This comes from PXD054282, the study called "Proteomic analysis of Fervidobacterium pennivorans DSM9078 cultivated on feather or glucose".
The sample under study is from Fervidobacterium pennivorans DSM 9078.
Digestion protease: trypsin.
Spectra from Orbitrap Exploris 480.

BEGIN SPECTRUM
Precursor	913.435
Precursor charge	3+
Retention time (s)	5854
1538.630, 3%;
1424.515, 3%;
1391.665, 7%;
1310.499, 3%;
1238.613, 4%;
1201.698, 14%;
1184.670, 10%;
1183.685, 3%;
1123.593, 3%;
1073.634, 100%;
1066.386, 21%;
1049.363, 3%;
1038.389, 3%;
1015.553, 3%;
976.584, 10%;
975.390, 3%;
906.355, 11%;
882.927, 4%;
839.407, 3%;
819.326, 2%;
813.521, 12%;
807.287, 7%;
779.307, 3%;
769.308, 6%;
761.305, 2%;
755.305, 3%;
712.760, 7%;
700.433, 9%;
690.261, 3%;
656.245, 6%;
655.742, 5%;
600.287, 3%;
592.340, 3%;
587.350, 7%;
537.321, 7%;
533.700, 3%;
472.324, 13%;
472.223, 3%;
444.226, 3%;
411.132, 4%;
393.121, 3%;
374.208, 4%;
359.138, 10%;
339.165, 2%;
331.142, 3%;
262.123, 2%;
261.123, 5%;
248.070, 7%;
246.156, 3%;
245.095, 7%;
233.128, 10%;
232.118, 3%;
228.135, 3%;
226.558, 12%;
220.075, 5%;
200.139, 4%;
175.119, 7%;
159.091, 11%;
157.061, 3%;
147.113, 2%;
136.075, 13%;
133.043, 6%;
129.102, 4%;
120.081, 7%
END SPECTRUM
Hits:
1) C[Carbamidomethyl]SYC[Carbamidomethyl]VHVC[Carbamidomethyl]PM[Oxidation]NLQPYLLDLLAR (99%)
Mods: carbamidomethylation on C1, carbamidomethylation on C4, carbamidomethylation on C8 and oxidation on M10 | Elemental formula: C119H188N32O34S4 | Intensity explained: 78% | Protein match: Ion-translocating oxidoreductase complex subunit C (rnfC, H9U9Z4) | Taxon: Fervidobacterium pennivorans | Order not shown by the fragments: C1-S2, C4-H6, P9-M10
Assignments:
- 175.12: y1
- 246.16: y2
- 472.32: y4
- 587.35: y5
- 700.43: y6
- 813.52: y7
- 976.58: y8
- 1073.63: y9
- 537.32: y9++
- 1201.70: y10
- 248.07: b2
- 411.13: b3
- 807.29: b6
- 906.36: b7
- 1066.39: b8
- 533.70: b8++
- 1310.50: b10
- 655.74: b10++
- 1424.52: b11
- 712.76: b11++
- 769.31: b12++
- 1183.69: y10-H2O
- 1184.67: y10-NH3
- 592.34: y10-H2O++
- 393.12: b3-H2O
- 133.04: a1
- 220.08: a2
- 1038.39: a8
- 200.14: int(NL-CO)
- 228.14: int(NL)
- 233.13: int(PY-CO)
- 245.10: int(PM[Oxidation])
- 261.12: int(PY)
- 359.14: int(PM[Oxidation]N)
- 374.21: int(PYL)
- 472.22: int(PM[Oxidation]NL)
- 136.08: imm. Y
- 656.25: b10++ iso1